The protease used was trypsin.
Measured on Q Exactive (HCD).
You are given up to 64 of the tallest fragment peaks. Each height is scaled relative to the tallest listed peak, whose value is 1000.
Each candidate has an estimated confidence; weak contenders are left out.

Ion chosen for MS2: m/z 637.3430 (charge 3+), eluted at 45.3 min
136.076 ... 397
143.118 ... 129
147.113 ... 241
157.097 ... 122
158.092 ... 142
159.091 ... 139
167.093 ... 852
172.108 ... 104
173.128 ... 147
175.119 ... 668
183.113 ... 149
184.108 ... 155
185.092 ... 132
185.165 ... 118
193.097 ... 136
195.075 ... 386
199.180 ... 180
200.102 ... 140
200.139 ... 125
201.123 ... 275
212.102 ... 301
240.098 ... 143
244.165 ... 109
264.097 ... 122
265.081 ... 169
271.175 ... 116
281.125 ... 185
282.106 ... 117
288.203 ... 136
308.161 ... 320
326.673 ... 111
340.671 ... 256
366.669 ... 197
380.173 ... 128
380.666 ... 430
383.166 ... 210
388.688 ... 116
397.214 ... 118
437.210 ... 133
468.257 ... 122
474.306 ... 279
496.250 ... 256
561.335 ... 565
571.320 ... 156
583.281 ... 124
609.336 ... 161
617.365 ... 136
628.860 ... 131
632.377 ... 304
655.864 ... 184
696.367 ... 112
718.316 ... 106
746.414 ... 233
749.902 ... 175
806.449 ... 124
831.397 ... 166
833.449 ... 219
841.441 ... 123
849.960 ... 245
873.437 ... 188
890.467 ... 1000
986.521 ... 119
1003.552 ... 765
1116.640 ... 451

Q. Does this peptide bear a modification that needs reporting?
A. Yes, the peptide is modified: carbamidomethylation on H7.

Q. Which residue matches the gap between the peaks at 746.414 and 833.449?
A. A gap of 87.035 fits serine (S), residue mass 87.032.

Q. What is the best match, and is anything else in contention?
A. NPSISTH[+57.0215]LLGSNASSVIR [0.90]

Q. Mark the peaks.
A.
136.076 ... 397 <n/a>
143.118 ... 129 <n/a>
147.113 ... 241 <n/a>
157.097 ... 122 <PS-CO internal>
158.092 ... 142 <y1-NH3>
159.091 ... 139 <n/a>
167.093 ... 852 <n/a>
172.108 ... 104 <n/a>
173.128 ... 147 <SI-CO internal>
175.119 ... 668 <y1>
183.113 ... 149 <SI-H2O internal>
184.108 ... 155 <a2>
185.092 ... 132 <PS internal>
185.165 ... 118 <n/a>
193.097 ... 136 <n/a>
195.075 ... 386 <b2-NH3>
199.180 ... 180 <n/a>
200.102 ... 140 <n/a>
200.139 ... 125 <n/a>
201.123 ... 275 <SI internal>
212.102 ... 301 <b2>
240.098 ... 143 <n/a>
244.165 ... 109 <n/a>
264.097 ... 122 <n/a>
265.081 ... 169 <n/a>
271.175 ... 116 <y2-NH3>
281.125 ... 185 <b3-H2O>
282.106 ... 117 <b3-NH3>
288.203 ... 136 <y2>
308.161 ... 320 <n/a>
326.673 ... 111 <n/a>
340.671 ... 256 <n/a>
366.669 ... 197 <n/a>
380.173 ... 128 <n/a>
380.666 ... 430 <n/a>
383.166 ... 210 <STH[+57.0215] internal>
388.688 ... 116 <b7-H2O++>
397.214 ... 118 <n/a>
437.210 ... 133 <n/a>
468.257 ... 122 <n/a>
474.306 ... 279 <y4>
496.250 ... 256 <ISTH[+57.0215] internal>
561.335 ... 565 <y5>
571.320 ... 156 <n/a>
583.281 ... 124 <n/a>
609.336 ... 161 <n/a>
617.365 ... 136 <n/a>
628.860 ... 131 <n/a>
632.377 ... 304 <y6>
655.864 ... 184 <y12++>
696.367 ... 112 <n/a>
718.316 ... 106 <n/a>
746.414 ... 233 <y7>
749.902 ... 175 <y14++>
806.449 ... 124 <y15++>
831.397 ... 166 <n/a>
833.449 ... 219 <y8>
841.441 ... 123 <y16-NH3++>
849.960 ... 245 <y16++>
873.437 ... 188 <y9-NH3>
890.467 ... 1000 <y9>
986.521 ... 119 <y10-NH3>
1003.552 ... 765 <y10>
1116.640 ... 451 <y11>

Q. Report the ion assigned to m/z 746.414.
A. m/z 746.414 is labelled y7, which refers to the last 7 residues (NASSVIR), charge 1+.

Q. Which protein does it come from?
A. Universal stress protein G (uspG, Q8XBT3), residues 115 to 132.

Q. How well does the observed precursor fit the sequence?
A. The computed m/z is 637.3412; the error is therefore +2.8 ppm.

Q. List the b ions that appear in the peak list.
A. b2.